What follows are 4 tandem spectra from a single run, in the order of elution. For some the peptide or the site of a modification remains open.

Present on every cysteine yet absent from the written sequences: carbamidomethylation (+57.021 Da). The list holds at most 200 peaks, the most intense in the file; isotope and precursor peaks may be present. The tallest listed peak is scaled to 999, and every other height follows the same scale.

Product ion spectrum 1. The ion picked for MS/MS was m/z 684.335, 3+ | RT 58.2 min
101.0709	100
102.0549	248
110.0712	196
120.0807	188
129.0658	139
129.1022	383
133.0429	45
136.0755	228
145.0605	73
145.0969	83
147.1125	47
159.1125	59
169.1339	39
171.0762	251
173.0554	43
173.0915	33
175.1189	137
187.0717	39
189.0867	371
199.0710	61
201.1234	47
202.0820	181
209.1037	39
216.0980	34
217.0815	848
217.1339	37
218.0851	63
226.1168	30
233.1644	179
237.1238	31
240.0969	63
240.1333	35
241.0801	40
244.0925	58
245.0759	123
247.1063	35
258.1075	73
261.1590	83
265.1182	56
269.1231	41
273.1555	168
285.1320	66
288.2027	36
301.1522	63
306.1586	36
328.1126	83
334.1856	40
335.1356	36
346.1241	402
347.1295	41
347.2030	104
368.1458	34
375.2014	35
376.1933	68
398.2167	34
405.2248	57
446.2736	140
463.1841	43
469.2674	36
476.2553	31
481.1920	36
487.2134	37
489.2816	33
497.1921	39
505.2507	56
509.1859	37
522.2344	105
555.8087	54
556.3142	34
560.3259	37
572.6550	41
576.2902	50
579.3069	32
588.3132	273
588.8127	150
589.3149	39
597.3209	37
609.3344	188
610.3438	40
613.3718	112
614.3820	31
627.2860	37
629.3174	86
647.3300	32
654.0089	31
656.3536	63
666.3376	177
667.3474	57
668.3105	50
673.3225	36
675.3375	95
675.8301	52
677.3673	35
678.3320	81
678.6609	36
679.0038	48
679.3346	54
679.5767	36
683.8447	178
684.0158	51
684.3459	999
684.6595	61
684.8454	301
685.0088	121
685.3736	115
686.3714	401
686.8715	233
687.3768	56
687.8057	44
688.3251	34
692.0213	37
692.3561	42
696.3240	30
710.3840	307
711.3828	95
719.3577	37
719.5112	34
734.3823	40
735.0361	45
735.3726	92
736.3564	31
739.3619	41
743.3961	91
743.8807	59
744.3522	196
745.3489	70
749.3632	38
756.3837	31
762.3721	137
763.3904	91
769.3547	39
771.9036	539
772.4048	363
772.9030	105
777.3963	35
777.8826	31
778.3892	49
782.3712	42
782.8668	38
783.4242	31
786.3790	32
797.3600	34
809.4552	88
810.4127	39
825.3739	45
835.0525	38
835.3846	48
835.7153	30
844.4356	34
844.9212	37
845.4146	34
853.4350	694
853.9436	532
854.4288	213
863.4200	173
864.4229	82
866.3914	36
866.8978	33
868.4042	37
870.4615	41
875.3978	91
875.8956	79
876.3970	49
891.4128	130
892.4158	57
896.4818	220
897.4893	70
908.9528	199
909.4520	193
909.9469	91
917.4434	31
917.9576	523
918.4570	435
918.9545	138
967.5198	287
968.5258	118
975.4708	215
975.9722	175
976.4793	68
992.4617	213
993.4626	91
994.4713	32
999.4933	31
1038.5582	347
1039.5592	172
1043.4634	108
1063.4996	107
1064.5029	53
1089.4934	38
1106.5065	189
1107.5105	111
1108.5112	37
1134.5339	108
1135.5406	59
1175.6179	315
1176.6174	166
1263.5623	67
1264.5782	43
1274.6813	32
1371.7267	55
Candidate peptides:
1. TDEYGNPVHAASVTYVATR [0.99]
Peak identities: y1 at 175.1189, y3 at 347.2030, y4 at 446.2736, y5 at 609.3344, y6 at 710.3840, y7 at 809.4552, y7++ at 405.2248, y8 at 896.4818, y9 at 967.5198, y10 at 1038.5582, y11 at 1175.6179, y11++ at 588.3132, y12 at 1274.6813, y13 at 1371.7267, y13++ at 686.3714, y14++ at 743.3961, y15++ at 771.9036, y16++ at 853.4350, y17++ at 917.9576, y18++ at 975.4708, b2 at 217.0815, b3 at 346.1241, b4 at 509.1859, y11-H2O++ at 579.3069, y13-H2O++ at 677.3673, y14-H2O++ at 734.3823, y15-NH3++ at 763.3904, y16-H2O++ at 844.4356, y16-NH3++ at 844.9212, y17-H2O++ at 908.9528, b2-H2O at 199.0710, b3-H2O at 328.1126, a2 at 189.0867, a4 at 481.1920, precursor-H2O+++ at 678.3320, internal AT-CO at 145.0969, internal AT at 173.0915, internal VT at 201.1234, internal HA at 209.1037, internal TY-CO at 237.1238, internal DE at 245.0759, internal TY-H2O at 247.1063, internal TY at 265.1182, internal GNP at 269.1231, internal PVH at 334.1856, internal YGN at 335.1356, imm E at 102.0549, imm H at 110.0712, imm Y at 136.0755, b2 13C at 218.0851, b3 13C at 347.1295, y11++ 13C at 588.8127, y11++ 13C2 at 589.3149, precursor-H2O+++ 13C at 678.6609, y13++ 13C at 686.8715, y13++ 13C2 at 687.3768, y6 13C at 711.3828, y15++ 13C at 772.4048, y15++ 13C2 at 772.9030, y16++ 13C at 853.9436, y8 13C at 897.4893, y17-H2O++ 13C at 909.4520, y17-H2O++ 13C2 at 909.9469, y17++ 13C at 918.4570, y17++ 13C2 at 918.9545, y9 13C at 968.5258, y18++ 13C at 975.9722, y18++ 13C2 at 976.4793, y10 13C at 1039.5592, y11 13C at 1176.6174

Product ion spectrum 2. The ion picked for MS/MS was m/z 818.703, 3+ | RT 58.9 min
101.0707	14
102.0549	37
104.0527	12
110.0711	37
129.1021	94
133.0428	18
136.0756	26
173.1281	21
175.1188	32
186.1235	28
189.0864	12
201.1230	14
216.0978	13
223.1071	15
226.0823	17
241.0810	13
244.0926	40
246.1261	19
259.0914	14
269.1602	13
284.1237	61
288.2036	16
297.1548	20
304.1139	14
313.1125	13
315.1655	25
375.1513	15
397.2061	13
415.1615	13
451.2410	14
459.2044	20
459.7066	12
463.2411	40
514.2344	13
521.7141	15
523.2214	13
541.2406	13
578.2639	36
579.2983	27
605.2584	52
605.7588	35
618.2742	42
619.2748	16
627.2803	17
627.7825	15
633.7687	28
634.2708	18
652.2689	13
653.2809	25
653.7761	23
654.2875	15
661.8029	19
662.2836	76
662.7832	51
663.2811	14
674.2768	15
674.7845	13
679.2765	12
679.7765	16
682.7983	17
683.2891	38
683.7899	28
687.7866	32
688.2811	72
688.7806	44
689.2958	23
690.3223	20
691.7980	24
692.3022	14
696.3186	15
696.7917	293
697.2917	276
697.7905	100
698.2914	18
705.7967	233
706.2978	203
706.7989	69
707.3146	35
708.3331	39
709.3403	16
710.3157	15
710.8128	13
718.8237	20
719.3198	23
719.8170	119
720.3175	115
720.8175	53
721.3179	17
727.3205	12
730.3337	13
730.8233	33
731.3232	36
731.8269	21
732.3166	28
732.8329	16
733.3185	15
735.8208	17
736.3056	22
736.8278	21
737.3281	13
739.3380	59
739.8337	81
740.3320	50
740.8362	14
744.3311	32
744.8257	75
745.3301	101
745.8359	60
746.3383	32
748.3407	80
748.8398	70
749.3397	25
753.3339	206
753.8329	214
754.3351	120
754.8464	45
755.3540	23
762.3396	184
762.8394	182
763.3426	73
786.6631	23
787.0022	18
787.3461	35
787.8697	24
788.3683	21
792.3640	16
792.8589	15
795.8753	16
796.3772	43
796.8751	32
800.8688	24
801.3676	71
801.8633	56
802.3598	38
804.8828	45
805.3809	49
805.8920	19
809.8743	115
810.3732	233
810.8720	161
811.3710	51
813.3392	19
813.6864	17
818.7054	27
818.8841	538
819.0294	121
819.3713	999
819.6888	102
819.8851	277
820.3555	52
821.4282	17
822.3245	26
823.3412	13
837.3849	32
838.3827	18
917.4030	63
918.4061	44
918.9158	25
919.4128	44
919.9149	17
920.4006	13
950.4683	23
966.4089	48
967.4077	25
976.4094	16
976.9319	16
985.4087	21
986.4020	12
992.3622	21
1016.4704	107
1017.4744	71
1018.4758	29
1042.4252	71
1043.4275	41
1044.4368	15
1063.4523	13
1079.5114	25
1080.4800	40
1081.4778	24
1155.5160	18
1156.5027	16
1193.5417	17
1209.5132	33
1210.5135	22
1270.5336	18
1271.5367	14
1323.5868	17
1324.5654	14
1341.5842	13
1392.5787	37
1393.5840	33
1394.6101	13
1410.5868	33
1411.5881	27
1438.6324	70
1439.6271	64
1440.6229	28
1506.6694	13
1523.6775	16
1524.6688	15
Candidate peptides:
1. TSDAKDPMAVPADLGYDEN[Deamidated]CKR [0.98]
Peak identities: y1 at 175.1188, y3 at 463.2411, y4 at 578.2639, y5 at 707.3146, y7 at 985.4087, y8 at 1042.4252, y8++ at 521.7141, y9 at 1155.5160, y10 at 1270.5336, y11 at 1341.5842, y12 at 1438.6324, y12++ at 719.8170, b2 at 189.0864, b3 at 304.1139, b4 at 375.1513, b6 at 618.2742, b9 at 917.4030, b9++ at 459.2044, b10 at 1016.4704, y5-H2O at 689.2958, y11-H2O++ at 662.2836, precursor+++ at 818.7054, imm E at 102.0549, imm M at 104.0527, imm C(cam) at 133.0428, imm Y at 136.0756, b9++ 13C at 459.7066, b6 13C at 619.2748, y11-H2O++ 13C at 662.7832, y11-H2O++ 13C2 at 663.2811, y12++ 13C at 720.3175, y12++ 13C2 at 720.8175, y12++ 13C3 at 721.3179, b9 13C at 918.4061, b9 13C2 at 919.4128, b10 13C at 1017.4744, b10 13C2 at 1018.4758, y8 13C at 1043.4275, y8 13C2 at 1044.4368, y10 13C at 1271.5367, y12 13C at 1439.6271, y12 13C2 at 1440.6229

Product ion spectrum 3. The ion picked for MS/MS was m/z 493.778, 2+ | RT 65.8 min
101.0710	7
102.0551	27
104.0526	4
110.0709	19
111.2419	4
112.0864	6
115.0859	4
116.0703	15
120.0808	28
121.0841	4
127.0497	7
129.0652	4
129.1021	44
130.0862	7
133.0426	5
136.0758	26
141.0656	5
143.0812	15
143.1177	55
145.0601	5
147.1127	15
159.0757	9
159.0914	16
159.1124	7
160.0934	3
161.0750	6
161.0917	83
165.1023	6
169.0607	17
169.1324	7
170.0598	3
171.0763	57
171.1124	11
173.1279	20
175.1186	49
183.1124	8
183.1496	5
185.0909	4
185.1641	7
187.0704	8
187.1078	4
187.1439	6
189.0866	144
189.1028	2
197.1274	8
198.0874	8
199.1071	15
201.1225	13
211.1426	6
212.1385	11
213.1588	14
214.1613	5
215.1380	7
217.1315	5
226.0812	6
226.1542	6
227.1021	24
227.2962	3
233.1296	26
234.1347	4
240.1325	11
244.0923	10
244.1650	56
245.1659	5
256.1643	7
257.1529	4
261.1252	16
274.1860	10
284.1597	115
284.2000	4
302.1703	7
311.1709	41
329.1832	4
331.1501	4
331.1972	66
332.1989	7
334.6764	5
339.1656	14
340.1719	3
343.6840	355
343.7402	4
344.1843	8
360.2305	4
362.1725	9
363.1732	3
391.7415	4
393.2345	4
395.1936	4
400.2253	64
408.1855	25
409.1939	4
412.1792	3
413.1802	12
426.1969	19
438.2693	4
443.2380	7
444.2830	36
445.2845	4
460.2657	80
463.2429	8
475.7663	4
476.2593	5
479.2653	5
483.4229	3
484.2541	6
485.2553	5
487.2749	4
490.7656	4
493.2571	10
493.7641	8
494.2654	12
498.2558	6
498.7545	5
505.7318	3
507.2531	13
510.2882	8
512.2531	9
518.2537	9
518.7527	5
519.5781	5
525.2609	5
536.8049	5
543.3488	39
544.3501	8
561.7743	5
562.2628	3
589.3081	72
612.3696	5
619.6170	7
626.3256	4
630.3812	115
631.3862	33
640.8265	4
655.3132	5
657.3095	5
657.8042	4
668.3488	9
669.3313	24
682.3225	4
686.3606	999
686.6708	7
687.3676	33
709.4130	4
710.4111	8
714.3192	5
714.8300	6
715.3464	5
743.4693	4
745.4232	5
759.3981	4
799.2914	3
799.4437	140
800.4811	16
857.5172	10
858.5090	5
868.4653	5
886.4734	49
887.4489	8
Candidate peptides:
1. EGGLSVISPK [0.90]
Peak identities: y1 at 147.1127, y2 at 244.1650, y3 at 331.1972, y4 at 444.2830, y5 at 543.3488, y6 at 630.3812, y7 at 743.4693, y8 at 800.4811, b2 at 187.0704, b3 at 244.0923, y1-H2O at 129.1021, y1-NH3 at 130.0862, y2-H2O at 226.1542, y6-H2O at 612.3696, y8-H2O++ at 391.7415, b2-H2O at 169.0607, b3-H2O at 226.0812, b4-H2O at 339.1656, b5-H2O at 426.1969, b6-H2O at 525.2609, a1 at 102.0551, a2 at 159.0757, y2 13C at 245.1659, y3 13C at 332.1989, b4-H2O 13C at 340.1719, y4 13C at 445.2845, y5 13C at 544.3501, y6 13C at 631.3862

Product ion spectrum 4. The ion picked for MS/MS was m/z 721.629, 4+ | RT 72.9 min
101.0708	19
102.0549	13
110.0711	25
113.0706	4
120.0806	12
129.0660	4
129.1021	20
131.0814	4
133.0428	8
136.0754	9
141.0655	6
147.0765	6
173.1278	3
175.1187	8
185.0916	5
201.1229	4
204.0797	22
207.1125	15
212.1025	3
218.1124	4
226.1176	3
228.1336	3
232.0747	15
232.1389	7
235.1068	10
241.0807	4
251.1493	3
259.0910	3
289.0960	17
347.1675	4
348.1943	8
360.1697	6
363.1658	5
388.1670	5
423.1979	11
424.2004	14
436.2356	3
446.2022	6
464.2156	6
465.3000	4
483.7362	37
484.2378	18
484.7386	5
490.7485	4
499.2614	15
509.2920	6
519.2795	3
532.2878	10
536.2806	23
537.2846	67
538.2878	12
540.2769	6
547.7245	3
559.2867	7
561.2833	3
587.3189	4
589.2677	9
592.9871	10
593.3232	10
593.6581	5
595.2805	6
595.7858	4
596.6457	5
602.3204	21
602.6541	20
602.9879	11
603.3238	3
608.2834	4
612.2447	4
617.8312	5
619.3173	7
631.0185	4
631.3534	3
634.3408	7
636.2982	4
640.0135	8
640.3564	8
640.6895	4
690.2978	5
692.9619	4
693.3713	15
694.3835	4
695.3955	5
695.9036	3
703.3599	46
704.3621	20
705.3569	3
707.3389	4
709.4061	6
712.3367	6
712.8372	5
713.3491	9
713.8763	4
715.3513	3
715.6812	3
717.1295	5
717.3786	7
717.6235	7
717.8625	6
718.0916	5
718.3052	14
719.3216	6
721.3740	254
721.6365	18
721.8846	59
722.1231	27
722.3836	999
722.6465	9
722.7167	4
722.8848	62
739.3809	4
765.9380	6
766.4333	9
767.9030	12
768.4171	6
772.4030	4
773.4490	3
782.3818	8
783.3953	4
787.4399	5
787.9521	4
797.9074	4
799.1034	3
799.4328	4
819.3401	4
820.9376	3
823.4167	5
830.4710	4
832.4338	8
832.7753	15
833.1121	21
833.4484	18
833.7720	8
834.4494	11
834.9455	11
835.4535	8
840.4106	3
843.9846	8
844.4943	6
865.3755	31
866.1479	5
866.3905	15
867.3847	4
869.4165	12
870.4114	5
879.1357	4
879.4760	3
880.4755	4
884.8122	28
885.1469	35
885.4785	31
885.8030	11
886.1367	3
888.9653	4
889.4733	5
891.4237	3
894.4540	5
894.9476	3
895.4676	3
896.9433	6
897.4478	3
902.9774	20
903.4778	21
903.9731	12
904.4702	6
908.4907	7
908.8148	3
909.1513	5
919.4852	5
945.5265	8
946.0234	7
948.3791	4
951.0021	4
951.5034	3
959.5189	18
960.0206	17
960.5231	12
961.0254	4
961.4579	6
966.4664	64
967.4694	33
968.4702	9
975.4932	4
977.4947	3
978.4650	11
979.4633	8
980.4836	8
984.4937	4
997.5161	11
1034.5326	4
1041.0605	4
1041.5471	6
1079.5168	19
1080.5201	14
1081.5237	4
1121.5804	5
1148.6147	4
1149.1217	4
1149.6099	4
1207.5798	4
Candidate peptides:
1. CAGVTVSKLTLN[Ammonia-loss]RNGLHLPSYSPYPR [0.15]
2. CAGVTVSKLTLNRN[Ammonia-loss]GLHLPSYSPYPR [0.15]
3. anything else [0.70]
Peak identities for the first candidate: y1 at 175.1187, y4 at 532.2878, y5 at 619.3173, y6 at 782.3818, y7 at 869.4165, y8 at 966.4664, y8++ at 483.7362, y9++ at 540.2769, y20++ at 1148.6147, y21+++ at 799.1034, y22+++ at 832.7753, y24+++ at 884.8122, y25+++ at 908.4907, b2 at 232.0747, b3 at 289.0960, b4 at 388.1670, b17++ at 902.9774, b17+++ at 602.3204, b18++ at 959.5189, b18+++ at 640.0135, y17-H2O++ at 975.4932, b18-NH3++ at 951.0021, a1 at 133.0428, a2 at 204.0797, a4 at 360.1697, precursor-H2O++++ at 717.1295, internal AGV at 228.1336, imm H at 110.0711, imm Y at 136.0754, y8++ 13C at 484.2378, y8++ 13C2 at 484.7386, b17+++ 13C at 602.6541, b17+++ 13C2 at 602.9879, b17+++ 13C3 at 603.3238, precursor-H2O++++ 13C at 717.3786, precursor-H2O++++ 13C2 at 717.6235, y21+++ 13C at 799.4328, y22+++ 13C at 833.1121, y22+++ 13C2 at 833.4484, y24+++ 13C at 885.1469, y24+++ 13C2 at 885.4785, b17++ 13C at 903.4778, b17++ 13C2 at 903.9731, b17++ 13C3 at 904.4702, b18-NH3++ 13C at 951.5034, b18++ 13C at 960.0206, b18++ 13C2 at 960.5231, b18++ 13C3 at 961.0254, y8 13C at 967.4694, y8 13C2 at 968.4702, y20++ 13C at 1149.1217

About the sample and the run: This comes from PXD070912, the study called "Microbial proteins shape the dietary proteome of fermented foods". Metaproteomic survey of 17 fermented foods, each analysed in triplicate, to measure how much microbial protein contributes to the food proteome. This subset holds three tempeh runs. The sample: material: tempeh; extract: SDS lysate, S-Trap tryptic peptides. For digestion, trypsin was used. Instrument used: Orbitrap Exploris 480. Fragmentation used: HCD.